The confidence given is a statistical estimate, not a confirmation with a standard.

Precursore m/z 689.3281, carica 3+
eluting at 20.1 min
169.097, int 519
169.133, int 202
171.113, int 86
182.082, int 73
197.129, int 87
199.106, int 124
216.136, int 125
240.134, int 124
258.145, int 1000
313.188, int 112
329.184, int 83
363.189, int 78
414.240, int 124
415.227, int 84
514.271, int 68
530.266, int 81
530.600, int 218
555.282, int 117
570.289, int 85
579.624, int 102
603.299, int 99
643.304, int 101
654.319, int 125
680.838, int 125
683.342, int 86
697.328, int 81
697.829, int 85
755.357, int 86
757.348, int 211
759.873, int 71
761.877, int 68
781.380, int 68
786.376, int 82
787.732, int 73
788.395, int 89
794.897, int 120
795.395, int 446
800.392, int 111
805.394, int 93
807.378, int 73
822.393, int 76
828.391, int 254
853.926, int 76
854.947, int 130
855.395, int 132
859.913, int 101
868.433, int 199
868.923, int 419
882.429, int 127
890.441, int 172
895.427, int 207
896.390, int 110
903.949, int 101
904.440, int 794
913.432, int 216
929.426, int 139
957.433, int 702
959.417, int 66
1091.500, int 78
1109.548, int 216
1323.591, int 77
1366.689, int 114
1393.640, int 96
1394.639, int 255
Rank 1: LREDENAEPVGTTYQKTD (prob. 99%)
Mass error: +1.2 ppm; Matched intensity: 38%; Cleavages seen: 9 of 17; Taxon: Homo sapiens; Neutral mass: 2064.962 Da; Order not shown by the fragments: L1-D4, P9-V10, G11-T12, Y14-Q15, K16-D18
Ion assignments: y3 363.19, y5 654.32, y6 755.36, y8 913.43, y10 1109.55, y10^2 555.28, b4 514.27, b5 643.30, b6 757.35, b7 828.39, b8 957.43, y8-H2O 895.43, y8-NH3 896.39, b13-H2O 1394.64, b13-H2O^2 697.83, a7 800.39, VGT-H2O internal 240.13, VGT internal 258.15

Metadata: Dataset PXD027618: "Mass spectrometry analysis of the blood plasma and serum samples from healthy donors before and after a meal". The biological source of the sample is Homo sapiens. Healthy donors gave serum before a meal and 3, 5, 7 and 9 h after a meal to follow how microbiota-derived (non-human) peptides in the bloodstream change over time after food intake. Serum peptidomes were searched against a combined human and human-microbiota protein database. Sample conditions: material: blood serum; clinical group: healthy; extract: endogenous peptides (below 10 kDa ultrafiltrate, C18 desalted). The spectra come from peptides that were not subjected to protease digestion. Spectra from Q Exactive HF.